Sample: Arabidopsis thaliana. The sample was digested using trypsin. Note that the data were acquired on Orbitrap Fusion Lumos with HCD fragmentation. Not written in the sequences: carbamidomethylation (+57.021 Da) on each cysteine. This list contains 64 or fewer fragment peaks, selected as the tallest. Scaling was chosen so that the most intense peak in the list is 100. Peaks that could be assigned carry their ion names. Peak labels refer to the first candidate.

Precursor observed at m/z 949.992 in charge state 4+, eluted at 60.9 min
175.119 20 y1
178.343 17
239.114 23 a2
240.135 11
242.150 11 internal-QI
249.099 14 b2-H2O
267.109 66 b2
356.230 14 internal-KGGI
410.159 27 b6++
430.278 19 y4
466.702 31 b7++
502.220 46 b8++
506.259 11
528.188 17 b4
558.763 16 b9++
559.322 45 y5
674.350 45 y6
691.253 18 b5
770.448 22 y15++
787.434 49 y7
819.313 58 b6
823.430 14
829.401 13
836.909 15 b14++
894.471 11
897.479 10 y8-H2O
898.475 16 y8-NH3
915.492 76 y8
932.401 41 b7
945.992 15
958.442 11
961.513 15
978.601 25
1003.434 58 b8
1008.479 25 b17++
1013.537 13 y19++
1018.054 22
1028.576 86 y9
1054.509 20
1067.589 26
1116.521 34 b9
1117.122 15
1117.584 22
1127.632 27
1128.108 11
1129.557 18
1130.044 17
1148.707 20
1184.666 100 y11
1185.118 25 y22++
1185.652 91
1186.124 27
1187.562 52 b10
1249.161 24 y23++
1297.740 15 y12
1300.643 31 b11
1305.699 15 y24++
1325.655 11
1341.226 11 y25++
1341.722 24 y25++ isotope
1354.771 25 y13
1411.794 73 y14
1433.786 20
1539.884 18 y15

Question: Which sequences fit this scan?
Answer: HETCYQIALAIKDEVEDLEKGGIGVIQIDEAALR
Reliability: 99%

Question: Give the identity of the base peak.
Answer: What appears at m/z 1184.666 is y11, namely the last 11 residues (GVIQIDEAALR), charge 1+.

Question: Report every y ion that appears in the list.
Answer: y1, y4, y5, y6, y7, y8, y9, y11, y12, y13, y14, y15, y19, y22, y23, y24 and y25.

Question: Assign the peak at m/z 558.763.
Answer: The ion b9++ gives the peak at m/z 558.763; it corresponds to the first 9 residues (HETCYQIAL), charge 2+.

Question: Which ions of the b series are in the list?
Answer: b2, b4, b5, b6, b7, b8, b9, b10, b11, b14 and b17.